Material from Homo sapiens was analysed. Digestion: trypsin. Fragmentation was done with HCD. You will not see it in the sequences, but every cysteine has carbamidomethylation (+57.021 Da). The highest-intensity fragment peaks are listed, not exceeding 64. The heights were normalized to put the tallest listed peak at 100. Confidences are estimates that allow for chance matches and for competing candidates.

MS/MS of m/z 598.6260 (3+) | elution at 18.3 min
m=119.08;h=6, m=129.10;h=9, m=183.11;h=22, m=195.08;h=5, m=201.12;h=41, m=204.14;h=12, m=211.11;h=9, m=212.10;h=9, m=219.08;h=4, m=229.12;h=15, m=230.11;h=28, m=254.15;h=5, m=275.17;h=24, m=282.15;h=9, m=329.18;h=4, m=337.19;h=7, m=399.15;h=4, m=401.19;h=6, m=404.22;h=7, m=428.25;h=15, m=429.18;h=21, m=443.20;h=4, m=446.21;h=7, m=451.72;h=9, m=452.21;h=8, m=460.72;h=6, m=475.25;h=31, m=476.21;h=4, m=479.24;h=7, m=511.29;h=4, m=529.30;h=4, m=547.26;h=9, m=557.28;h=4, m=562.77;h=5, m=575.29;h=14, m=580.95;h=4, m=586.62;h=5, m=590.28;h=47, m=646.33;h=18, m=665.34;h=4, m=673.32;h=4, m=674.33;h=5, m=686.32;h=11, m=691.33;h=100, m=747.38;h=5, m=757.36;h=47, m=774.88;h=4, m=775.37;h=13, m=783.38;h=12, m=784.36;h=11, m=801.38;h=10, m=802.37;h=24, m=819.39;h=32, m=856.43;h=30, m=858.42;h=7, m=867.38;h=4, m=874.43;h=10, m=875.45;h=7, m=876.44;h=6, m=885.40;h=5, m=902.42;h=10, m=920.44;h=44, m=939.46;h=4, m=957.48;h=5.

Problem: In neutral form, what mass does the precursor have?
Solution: 1792.856 Da, i.e. (m/z − 1.00728) × 3.

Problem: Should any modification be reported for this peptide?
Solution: Yes (oxidation on M4).

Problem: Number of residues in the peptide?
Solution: The peptide is 17 residues long.

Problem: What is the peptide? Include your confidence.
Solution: EVAM[+15.9949]KEAVTQTDAEAGK [0.99]

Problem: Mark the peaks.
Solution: y7 691.33; y6 590.28; b7-H2O 757.36; y9 920.44; a2 201.12; y8 819.39; y5 475.25; b8-H2O 856.43; int(TQ) 230.11; y3 275.17; y8-NH3 802.37; b4-H2O 429.18; int(KEAV) 428.25; b2 229.12; b5 575.29; b7 775.37; y15^2 783.38; y2 204.14; b6-H2O 686.32; b8 874.43; y9-H2O 902.42; y8-H2O 801.38; y1-H2O 129.10; b2-H2O 211.11; b3-H2O 282.15; int(TQ-H2O) 212.10; y9-H2O^2 451.72; y9-NH3^2 452.21; y4 404.22; b9-H2O^2 479.24; y9^2 460.72; y8-H2O^2 401.19; b9-H2O 957.48; a7 747.38; y7-H2O 673.32; int(KEA) 329.18; b5-CH4SO 511.29; int(AM[+15.9949]) 219.08; b5-H2O 557.28; y13-H2O^2 665.34

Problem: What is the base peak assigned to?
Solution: The ion observed at m/z 691.33 is y7. It represents the last 7 residues (TDAEAGK), charge 1+.